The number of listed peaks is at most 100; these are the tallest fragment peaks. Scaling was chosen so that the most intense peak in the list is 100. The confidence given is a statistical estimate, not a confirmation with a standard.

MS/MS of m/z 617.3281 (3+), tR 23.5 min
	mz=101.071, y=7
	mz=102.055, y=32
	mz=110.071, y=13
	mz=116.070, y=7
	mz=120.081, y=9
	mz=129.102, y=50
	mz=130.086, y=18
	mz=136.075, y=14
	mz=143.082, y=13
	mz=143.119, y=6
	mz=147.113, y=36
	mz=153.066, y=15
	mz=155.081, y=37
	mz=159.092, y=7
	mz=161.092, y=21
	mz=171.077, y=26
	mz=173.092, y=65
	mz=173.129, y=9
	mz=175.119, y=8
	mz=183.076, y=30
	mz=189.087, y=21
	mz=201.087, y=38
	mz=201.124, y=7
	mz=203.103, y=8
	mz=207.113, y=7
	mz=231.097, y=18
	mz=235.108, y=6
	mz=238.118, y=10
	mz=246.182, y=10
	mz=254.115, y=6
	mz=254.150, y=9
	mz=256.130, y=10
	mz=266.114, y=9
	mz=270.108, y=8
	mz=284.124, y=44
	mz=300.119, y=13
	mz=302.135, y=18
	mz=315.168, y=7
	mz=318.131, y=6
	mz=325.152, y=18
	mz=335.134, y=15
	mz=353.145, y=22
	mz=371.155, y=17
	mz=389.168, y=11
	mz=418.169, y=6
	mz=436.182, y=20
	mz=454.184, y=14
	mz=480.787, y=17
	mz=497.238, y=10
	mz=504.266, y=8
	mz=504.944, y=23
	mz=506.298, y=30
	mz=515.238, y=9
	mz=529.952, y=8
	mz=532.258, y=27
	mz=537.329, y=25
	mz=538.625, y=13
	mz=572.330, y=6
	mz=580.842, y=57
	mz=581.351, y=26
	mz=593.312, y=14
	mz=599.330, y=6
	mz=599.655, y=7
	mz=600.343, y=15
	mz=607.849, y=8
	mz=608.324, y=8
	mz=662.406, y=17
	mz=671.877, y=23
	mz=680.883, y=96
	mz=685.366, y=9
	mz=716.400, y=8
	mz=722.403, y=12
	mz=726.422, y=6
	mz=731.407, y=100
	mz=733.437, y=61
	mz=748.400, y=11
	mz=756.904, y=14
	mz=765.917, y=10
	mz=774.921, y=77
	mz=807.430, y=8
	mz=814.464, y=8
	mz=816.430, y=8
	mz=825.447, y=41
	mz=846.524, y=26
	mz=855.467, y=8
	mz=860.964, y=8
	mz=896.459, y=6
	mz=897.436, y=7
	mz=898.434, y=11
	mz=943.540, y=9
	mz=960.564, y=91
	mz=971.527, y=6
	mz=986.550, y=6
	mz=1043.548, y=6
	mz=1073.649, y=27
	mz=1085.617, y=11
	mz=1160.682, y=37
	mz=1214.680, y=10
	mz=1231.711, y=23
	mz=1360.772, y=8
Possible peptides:
#1 EATSTEASINIARPYVK, probability 0.99
Mass error: +2.3 ppm; Bonds covered: 15 of 16; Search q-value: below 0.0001; Protein match: Peptidase M16 domain protein (Amuc_0576, B2UPD6); Position in protein: 257-273; Precursor neutral mass: 1848.962 Da; Stretches of unproven order: P14-Y15
Labelled peaks: 731.407 [y(13)²⁺]; 680.883 [y(12)²⁺]; 960.564 [y(8)]; 774.921 [y(14)²⁺]; 173.092 [a(2)]; 733.437 [y(6)]; 580.842 [y(10)²⁺]; 129.102 [y(1)-H2O]; 284.124 [b(3)-H2O]; 825.447 [y(15)²⁺]; 201.087 [b(2)]; 1160.682 [y(10)]; 147.113 [y(1)]; 102.055 [a(1)]; 506.298 [y(4)]; 183.076 [b(2)-H2O]; 1073.649 [y(9)]; 171.077 [internal TS-H2O]; 846.524 [y(7)]; 537.329 [y(9)²⁺]; 1231.711 [y(11)]; 671.877 [y(12)-H2O²⁺]; 161.092 [internal TS-CO]; 189.087 [internal TS]; 130.086 [y(1)-NH3]; 231.097 [internal TE]; 302.135 [b(3)]; 480.787 [y(8)²⁺]; 662.406 [y(5)]; 371.155 [b(4)-H2O]; 136.075 [Y immonium]; 300.119 [internal STE-H2O]; 722.403 [y(13)-H2O²⁺]; 389.168 [b(4)]; 246.182 [y(2)]; 765.917 [y(14)-H2O²⁺]; 1214.680 [y(11)-NH3]; 173.129 [internal SI-CO]; 943.540 [y(8)-NH3]; 607.849 [y(11)-NH3²⁺]; 860.964 [y(16)²⁺]; 1360.772 [y(12)]; 203.103 [internal TE-CO]; 315.168 [internal SIN]; 201.124 [internal SI]; 572.330 [y(10)-NH3²⁺]; 318.131 [internal STE]

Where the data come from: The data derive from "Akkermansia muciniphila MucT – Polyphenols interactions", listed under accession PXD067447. The sample analysed here came from Akkermansia muciniphila ATCC BAA-835. The sample: strain: MucT (ATCC BAA-835); material: cells; medium: basal medium; treatment: vehicle control; time: 12 h. Digestion of the proteins employed trypsin. Measured on Orbitrap Exploris 480 (HCD).